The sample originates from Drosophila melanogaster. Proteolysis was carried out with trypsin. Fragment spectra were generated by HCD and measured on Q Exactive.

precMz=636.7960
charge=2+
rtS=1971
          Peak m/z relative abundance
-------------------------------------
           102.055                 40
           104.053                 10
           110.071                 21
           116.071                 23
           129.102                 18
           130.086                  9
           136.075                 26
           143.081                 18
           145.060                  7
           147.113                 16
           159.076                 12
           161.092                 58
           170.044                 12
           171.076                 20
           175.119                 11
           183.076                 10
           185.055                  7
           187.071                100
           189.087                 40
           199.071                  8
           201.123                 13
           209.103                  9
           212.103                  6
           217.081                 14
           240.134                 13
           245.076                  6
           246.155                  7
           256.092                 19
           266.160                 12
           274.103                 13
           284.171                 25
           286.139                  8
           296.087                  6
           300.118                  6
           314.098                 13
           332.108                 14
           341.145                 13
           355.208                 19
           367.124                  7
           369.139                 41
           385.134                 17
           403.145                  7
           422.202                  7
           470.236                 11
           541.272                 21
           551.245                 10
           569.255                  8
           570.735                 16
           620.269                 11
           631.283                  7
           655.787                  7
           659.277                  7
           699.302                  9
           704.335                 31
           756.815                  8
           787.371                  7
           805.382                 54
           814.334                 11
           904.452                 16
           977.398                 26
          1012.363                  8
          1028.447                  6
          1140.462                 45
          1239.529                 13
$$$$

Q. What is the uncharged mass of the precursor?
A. Subtract 1.00728 from the m/z and multiply the result by 2: 1271.577 Da.

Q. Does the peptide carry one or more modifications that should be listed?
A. Yes, as follows: cyclisation to pyroglutamate on the N-terminus.

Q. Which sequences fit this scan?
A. [-17.0265]-QAGEVTYADAHK
Certainty: 99%
Competing matches: nothing close

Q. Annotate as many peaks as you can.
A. y1 at 147.113, y2 at 284.171, y3 at 355.208, y4 at 470.236, y5 at 541.272, y6 at 704.335, y7 at 805.382, y8 at 904.452, b2 at 183.076, b4 at 369.139, b6 at 569.255, y1-H2O at 129.102, y1-NH3 at 130.086, y2-H2O at 266.160, y7-H2O at 787.371, b6-H2O at 551.245, a3 at 212.103, a4 at 341.145, int GEV at 286.139, imm(E) at 102.055, imm(H) at 110.071, imm(Y) at 136.075

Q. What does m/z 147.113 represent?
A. m/z 147.113 is labelled y1, which refers to the last residue (K), charge 1+.

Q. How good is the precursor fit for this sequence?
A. Against the calculated m/z of 636.7964, the error is -0.6 ppm.

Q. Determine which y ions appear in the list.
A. y1, y2, y3, y4, y5, y6, y7 and y8.